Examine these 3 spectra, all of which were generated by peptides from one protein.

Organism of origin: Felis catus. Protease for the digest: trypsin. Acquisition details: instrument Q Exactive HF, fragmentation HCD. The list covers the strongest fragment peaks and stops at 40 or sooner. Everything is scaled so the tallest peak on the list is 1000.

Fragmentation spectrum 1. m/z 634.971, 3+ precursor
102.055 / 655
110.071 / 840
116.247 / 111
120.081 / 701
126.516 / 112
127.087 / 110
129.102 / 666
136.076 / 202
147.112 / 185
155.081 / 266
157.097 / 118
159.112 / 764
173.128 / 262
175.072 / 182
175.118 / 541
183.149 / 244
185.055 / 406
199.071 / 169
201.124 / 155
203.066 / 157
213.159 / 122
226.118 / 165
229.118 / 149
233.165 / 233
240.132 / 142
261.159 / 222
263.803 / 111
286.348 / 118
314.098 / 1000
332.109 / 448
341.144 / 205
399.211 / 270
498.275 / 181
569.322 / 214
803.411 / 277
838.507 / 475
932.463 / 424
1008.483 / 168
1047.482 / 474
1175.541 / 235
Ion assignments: imm. E at 102.055 | imm. H at 110.071 | imm. F at 120.081 | int. PG-CO at 127.087 | int. PG at 155.081 | int. LS-CO at 173.128 | a2 at 175.072 | y1 at 175.118 | b2-H2O at 185.055 | int. LS at 201.124 | b2 at 203.066 | int. VL at 213.159 | int. PGA at 226.118 | int. EV at 229.118 | b3-H2O at 314.098 | b3 at 332.109 | int. PGAD at 341.144 | y3 at 399.211 | y4 at 498.275 | y5 at 569.322 | y7 at 803.411 | y8 at 932.463 | y9 at 1047.482 | y11 at 1175.541
Best match: DSEVLSPGADESFAVSHR, near certain, 99%

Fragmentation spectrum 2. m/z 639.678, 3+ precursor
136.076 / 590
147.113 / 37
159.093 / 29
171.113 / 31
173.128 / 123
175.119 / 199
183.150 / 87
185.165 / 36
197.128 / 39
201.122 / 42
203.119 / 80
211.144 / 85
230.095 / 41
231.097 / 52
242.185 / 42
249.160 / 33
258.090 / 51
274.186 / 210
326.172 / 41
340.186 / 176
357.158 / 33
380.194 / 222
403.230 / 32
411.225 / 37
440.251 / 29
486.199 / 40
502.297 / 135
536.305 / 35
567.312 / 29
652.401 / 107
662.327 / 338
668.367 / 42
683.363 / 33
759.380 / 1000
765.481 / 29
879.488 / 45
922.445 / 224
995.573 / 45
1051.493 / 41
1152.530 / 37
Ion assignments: imm. Y at 136.076 | y1 at 175.119 | int. PL-CO at 183.150 | b4-NH3(2+) at 197.128 | int. PL at 211.144 | int. PC(cam)-CO at 230.095 | int. TE at 231.097 | b2 at 242.185 | int. PC(cam) at 258.090 | y2 at 274.186 | int. PLE at 340.186 | int. PC(cam)V at 357.158 | y6(2+) at 380.194 | y3 at 403.230 | int. APLE at 411.225 | int. PC(cam)VE at 486.199 | y4 at 502.297 | b6 at 652.401 | y5 at 662.327 | int. PLEITE at 683.363 | y6 at 759.380 | b7 at 765.481 | y7 at 922.445 | b9 at 995.573 | y8 at 1051.493 | y9 at 1152.530
Best match: LKAPLEITEYPC(cam)VEVR, near certain, 99%

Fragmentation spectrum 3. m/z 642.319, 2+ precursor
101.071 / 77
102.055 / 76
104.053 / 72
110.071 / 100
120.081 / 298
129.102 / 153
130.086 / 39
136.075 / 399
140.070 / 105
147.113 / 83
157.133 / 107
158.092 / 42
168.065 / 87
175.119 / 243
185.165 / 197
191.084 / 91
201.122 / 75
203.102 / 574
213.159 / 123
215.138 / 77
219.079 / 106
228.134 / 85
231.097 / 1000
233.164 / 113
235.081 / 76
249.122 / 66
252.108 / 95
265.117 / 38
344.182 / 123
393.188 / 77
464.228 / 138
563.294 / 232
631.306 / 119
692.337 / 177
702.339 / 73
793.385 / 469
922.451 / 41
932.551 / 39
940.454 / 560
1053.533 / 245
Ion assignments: imm. E at 102.055 | imm. M at 104.053 | imm. F at 120.081 | y1-NH3 at 158.092 | y1 at 175.119 | int. SM-CO at 191.084 | a2 at 203.102 | int. SM at 219.079 | b2 at 231.097 | int. FT at 249.122 | b3 at 344.182 | y3 at 393.188 | y4 at 464.228 | y5 at 563.294 | y6 at 692.337 | y7 at 793.385 | y8 at 940.454 | y9 at 1053.533
Best match: TEIFTEVASMR, near certain, 99%

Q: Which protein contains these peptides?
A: Ankyrin 2 (ANK2, A0ABI7Y0V4).